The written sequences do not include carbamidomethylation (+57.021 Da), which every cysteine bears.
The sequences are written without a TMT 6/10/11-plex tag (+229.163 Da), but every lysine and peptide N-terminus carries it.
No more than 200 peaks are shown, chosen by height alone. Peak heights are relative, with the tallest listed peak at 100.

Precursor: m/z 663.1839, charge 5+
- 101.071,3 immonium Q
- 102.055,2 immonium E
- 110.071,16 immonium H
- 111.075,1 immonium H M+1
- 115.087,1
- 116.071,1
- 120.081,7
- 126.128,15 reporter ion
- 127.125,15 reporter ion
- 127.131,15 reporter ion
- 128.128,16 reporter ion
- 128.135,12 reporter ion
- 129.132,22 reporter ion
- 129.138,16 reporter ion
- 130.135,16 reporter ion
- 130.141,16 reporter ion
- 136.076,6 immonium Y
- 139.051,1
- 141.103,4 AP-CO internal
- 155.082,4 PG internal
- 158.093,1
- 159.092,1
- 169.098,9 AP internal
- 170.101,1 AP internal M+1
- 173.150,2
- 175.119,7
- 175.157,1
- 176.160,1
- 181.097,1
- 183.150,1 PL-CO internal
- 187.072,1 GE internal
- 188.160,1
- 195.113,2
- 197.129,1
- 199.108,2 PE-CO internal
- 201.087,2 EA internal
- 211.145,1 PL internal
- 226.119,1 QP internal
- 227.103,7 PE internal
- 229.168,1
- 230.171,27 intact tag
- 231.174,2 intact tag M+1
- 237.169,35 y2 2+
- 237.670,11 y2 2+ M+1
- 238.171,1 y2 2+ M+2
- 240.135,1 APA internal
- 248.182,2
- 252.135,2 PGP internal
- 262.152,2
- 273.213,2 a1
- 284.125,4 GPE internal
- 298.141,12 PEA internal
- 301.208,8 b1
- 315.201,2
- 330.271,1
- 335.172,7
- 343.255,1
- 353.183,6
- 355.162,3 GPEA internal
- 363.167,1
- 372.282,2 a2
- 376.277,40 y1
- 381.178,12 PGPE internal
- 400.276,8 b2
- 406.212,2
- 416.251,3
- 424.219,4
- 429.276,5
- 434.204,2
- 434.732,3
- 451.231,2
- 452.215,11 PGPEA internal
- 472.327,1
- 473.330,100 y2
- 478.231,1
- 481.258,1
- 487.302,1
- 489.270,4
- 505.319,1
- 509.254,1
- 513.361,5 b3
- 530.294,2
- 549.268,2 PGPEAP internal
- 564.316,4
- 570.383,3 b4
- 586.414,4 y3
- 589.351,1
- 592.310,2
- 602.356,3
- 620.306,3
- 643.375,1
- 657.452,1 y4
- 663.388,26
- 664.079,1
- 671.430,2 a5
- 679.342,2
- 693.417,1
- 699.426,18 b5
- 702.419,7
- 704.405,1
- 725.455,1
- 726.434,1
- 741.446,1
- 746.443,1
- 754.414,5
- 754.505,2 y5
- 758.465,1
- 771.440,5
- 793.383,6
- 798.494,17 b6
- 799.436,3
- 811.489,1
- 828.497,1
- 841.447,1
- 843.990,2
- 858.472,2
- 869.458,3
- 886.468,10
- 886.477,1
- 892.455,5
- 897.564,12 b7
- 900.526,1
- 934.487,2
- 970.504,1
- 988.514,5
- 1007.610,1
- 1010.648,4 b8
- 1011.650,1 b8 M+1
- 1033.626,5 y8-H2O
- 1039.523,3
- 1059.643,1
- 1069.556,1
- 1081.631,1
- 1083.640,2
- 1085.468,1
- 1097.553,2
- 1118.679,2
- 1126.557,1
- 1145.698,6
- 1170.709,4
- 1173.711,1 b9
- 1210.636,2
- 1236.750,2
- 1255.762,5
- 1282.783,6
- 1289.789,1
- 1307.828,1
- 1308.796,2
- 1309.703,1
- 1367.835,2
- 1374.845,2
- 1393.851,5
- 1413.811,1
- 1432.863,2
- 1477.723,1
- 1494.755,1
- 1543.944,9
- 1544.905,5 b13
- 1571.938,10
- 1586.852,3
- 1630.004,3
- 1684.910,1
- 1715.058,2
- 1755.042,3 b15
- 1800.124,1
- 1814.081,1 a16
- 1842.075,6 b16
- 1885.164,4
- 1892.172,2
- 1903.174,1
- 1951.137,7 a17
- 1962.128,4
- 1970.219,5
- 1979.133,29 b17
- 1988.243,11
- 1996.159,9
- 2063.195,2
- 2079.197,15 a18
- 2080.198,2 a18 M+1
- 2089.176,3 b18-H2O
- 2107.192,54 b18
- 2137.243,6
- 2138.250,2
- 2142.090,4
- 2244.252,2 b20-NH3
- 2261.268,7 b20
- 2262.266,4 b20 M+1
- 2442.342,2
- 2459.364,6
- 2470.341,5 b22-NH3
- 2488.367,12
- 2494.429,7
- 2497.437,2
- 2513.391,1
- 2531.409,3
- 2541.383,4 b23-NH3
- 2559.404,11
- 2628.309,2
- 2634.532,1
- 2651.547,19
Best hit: AVLGEVVLYSGARPLSHQPGPEAPALPK (prob. 99%)
Modifications: only the fixed ones | Molecular formula: C146[13C]8H249N37[15N]2O41 | Mass error: +0.7 ppm | Matched intensity: 64% | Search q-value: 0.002 | Protein match: Valine--tRNA ligase (VARS1, P26640) | Protein positions: 202-229 | Species: Homo sapiens | Neutral mass: 3310.883 Da | Order taken from the database: S10-R13, P14-L15, P19-G20, P21-A23

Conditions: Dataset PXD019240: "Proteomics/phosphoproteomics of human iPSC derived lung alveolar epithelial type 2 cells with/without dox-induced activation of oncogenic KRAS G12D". Sample organism: Homo sapiens. Sample conditions: strain: iPSC line with NKX2-1 GFP and SFTPC tdTomato reporters; material: iPSC-derived alveolar epithelial type 2 cells; genotype: doxycycline-inducible KRAS G12D in AAVS1; extract: whole proteome; tmt mix: doxycycline vs vehicle. The proteins underwent trypsin digestion. MS instrument: Q Exactive HF-X. Where isotope peaks gave a fragment's charge, it was converted to its singly charged m/z.